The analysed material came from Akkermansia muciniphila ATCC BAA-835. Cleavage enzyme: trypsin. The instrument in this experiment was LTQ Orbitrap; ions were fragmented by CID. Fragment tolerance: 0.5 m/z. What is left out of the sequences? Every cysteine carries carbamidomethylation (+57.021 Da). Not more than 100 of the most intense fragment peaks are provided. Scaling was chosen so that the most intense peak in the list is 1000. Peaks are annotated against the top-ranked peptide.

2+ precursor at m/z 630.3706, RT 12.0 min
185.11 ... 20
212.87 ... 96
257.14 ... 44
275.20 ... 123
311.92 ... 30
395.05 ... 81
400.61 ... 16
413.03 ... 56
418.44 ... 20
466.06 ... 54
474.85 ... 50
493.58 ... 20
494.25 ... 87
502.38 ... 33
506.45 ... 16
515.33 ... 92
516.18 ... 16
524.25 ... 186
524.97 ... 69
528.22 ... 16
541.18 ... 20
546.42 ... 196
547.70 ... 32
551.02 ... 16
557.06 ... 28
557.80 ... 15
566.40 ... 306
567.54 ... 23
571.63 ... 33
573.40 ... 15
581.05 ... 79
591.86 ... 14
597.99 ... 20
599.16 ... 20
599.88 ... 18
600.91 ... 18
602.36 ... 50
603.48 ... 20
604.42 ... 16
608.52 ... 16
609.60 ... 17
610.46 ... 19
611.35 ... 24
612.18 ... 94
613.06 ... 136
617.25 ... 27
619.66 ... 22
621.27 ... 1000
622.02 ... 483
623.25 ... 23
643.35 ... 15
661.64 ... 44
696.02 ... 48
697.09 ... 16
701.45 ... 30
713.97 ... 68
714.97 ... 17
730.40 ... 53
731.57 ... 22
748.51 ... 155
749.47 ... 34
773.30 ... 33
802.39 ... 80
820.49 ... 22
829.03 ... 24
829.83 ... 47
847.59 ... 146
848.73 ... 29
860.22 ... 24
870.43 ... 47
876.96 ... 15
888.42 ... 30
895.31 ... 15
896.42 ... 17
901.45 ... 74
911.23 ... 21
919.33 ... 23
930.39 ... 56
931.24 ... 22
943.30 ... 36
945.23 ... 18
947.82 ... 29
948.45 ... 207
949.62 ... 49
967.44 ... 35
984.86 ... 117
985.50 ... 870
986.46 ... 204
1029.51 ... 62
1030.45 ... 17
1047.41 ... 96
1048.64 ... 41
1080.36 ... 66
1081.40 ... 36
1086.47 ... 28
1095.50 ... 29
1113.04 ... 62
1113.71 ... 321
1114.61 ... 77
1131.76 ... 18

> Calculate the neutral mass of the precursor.
That works out to 1258.727 Da: (m/z − 1.00728) × 2.

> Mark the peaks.
275.20 y2 +KK | 546.42 y4 +RD | 748.51 y6 +SD | 847.59 y7 +V | 948.45 y8 +T | 1047.41 y9 +V | 524.25 y9²⁺ | 212.87 b2 +VL | 870.43 b8 | 985.50 b9 +D | 1113.71 b10 +K | 257.14 y2-H2O | 730.40 y6-H2O | 1029.51 y9-H2O | 515.33 y9-H2O²⁺ | 395.05 b4-H2O | 494.25 b5-H2O | 967.44 b9-H2O | 621.27 p-H2O²⁺ | 731.57 y6-H2O+i | 749.47 y6+i | 848.73 y7+i | 949.62 y8+i | 986.46 b9+i | 1114.61 b10+i

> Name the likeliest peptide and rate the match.
VLVTVSDRDKK (secure)

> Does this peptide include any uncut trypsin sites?
2 left uncut: after R8 and K10.